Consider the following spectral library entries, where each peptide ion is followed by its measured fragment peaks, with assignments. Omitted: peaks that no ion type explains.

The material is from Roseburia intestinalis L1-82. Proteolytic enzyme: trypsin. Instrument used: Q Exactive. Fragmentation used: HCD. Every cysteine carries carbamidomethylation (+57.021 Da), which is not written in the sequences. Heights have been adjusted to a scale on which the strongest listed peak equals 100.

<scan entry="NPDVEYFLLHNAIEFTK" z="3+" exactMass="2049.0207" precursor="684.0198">
<mz_array>147.113 157.133 184.108 185.092 185.128 187.108 195.076 199.180 201.123 212.103 213.087 215.103 215.139 227.175 229.118 243.134 248.160 251.150 252.109 261.159 283.143 293.112 309.120 310.103 311.138 312.156 327.130 344.145 395.229 436.230 440.182 441.201 480.250 524.271 593.336 637.355 666.870 708.394 748.398 812.920 822.435 959.494 1072.580 1185.663</mz_array>
<intensity_array>62 20 22 34 19 35 81 22 39 74 81 27 42 17 35 25 66 23 20 18 24 31 18 40 29 28 18 21 47 23 21 17 53 32 22 17 26 37 33 21 81 100 38 18</intensity_array>
<annotation>"y1+" "int. AI-CO" "a2+" "int. PD-CO" "int. AI" "int. DV-CO" "b2-NH3+" "int. LL-CO" "int. VE-CO" "b2+" "int. PD" "int. DV" "int. IE-CO" "int. LL" "int. VE" "int. IE" "y2+" "int. LH" "int. HN" "int. FL" "int. YF-CO" "int. EY" "b3-H2O+" "b3-NH3+" "int. YF" "int. PDV" "b3+" "int. DVE" "y3+" "int. LHNA" "int. EYF" "int. PDVE" "y8++" "y4+" "y10++" "y5+" "y11++" "y6+" "y12++" "y13++" "y7+" "y8+" "y9+" "y10+"</annotation>
</scan>
Chance of being right: 99%

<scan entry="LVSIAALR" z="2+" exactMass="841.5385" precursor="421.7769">
<mz_array>72.081 86.097 157.133 158.092 173.128 175.119 183.113 185.128 185.165 187.107 201.123 213.159 256.165 271.176 272.160 282.180 288.203 300.191 342.213 343.197 359.240 413.251 430.277 543.361 630.392 729.460</mz_array>
<intensity_array>45 100 2 2 11 13 2 2 79 2 4 19 2 4 3 5 1 4 2 4 4 2 18 6 63 4</intensity_array>
<annotation>"V immonium" "L/I immonium" "int. IA-CO" "y1-NH3+" "int. SI-CO" "y1+" "int. SI-H2O" "int. IA" "a2+" "int. VS" "int. SI" "b2+" "int. IAA" "y2-NH3+" "int. SIA" "b3-H2O+" "y2+" "b3+" "y3-NH3+" "int. SIAA" "y3+" "y4-NH3+" "y4+" "y5+" "y6+" "y7+"</annotation>
</scan>
Chance of being right: 99%

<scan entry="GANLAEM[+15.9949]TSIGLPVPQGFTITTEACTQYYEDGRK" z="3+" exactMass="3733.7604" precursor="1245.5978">
<mz_array>268.165 283.139 299.171 328.198 348.122 356.193 360.235 382.208 399.235 410.203 427.230 430.208 475.263 531.258 539.247 556.274 604.307 626.329 644.341 686.281 703.307 767.368 786.344 804.355 861.373 873.377 930.432 968.445 986.461 1043.479 1058.485 1070.480 1156.570 1159.535 1174.036 1183.042 1281.102 1319.570 1337.642 1366.154 1366.658 1370.699 1390.607 1519.645 1620.700 1721.744 1834.823 1935.876 2139.976 2365.079 2561.193</mz_array>
<intensity_array>19 19 7 22 11 23 69 25 7 14 18 21 24 11 8 14 14 19 9 7 7 29 7 8 11 8 21 10 8 8 12 12 10 16 11 100 47 26 10 18 33 7 26 18 21 52 18 18 14 37 9</intensity_array>
<annotation>"int. GLP" "int. PQG" "int. ANL" "a4+" "int. AEM[+15.9949]" "b4+" "y3+" "int. VPQG" "a5+" "b5-NH3+" "b5+" "int. PQGF" "y4+" "int. PQGFT" "b6-NH3+" "b6+" "y5+" "int. PVPQGF" "int. PQGFTI" "b7-NH3+" "b7+" "y6+" "b8-H2O+" "b8+" "y14++" "b9-H2O+" "y7+" "y16++" "b10-H2O+" "b11-H2O+" "y8+" "y18++" "b12-H2O+" "y9+" "y20-H2O++" "y20++" "y22++" "y10+" "y23++" "y24++" "y24++ iso1" "b14+" "y11+" "y12+" "y13+" "y14+" "y15+" "y16+" "y18+" "y20+" "y22+"</annotation>
</scan>
Chance of being right: 99%

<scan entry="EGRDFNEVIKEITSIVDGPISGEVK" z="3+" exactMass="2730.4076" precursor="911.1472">
<mz_array>197.128 201.123 215.139 229.118 240.134 242.186 243.134 246.181 258.145 274.103 286.139 353.218 371.228 424.680 432.245 458.199 472.277 474.215 519.277 650.320 659.325 715.867 719.307 729.413 786.435 809.905 836.463 848.353 866.452 901.463 919.428 929.414 930.401 947.421 973.497 1000.530 1032.514 1042.492 1060.505 1113.614 1188.603 1200.646 1301.695 1317.640 1414.781 1543.823 1671.907</mz_array>
<intensity_array>10 10 13 5 9 10 5 17 6 8 7 5 14 9 15 7 8 6 24 29 51 19 8 15 79 10 7 46 6 46 9 6 7 62 8 58 24 10 100 16 16 39 52 9 15 13 5</intensity_array>
<annotation>"int. IT-H2O" "int. SI" "int. IT" "int. EV" "int. KE-H2O" "int. IK" "int. EI" "y2+" "int. KE" "int. SGE" "int. GEV" "int. IKE-H2O" "int. IKE" "b7++" "y4+" "b4+" "int. KEIT" "b8++" "y5+" "b11-H2O++" "b11++" "b12++" "b6+" "y7+" "y8+" "b14++" "y16++" "b7+" "b15++" "y9+" "a8+" "b8-H2O+" "b8-NH3+" "b8+" "b17++" "y10+" "a9+" "b9-H2O+" "b9+" "y11+" "b10+" "y12+" "y13+" "b11+" "y14+" "y15+" "y16+"</annotation>
</scan>
Chance of being right: 99%

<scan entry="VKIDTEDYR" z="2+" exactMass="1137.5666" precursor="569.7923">
<mz_array>84.081 86.097 136.075 175.119 228.171 338.182 341.255 520.255 683.299 798.325 911.410</mz_array>
<intensity_array>59 50 7 14 28 100 7 14 29 39 76</intensity_array>
<annotation>"K-NH3 immonium" "L/I immonium" "Y immonium" "y1+" "b2+" "y2+" "b3+" "y8++" "y5+" "y6+" "y7+"</annotation>
</scan>
Chance of being right: 99%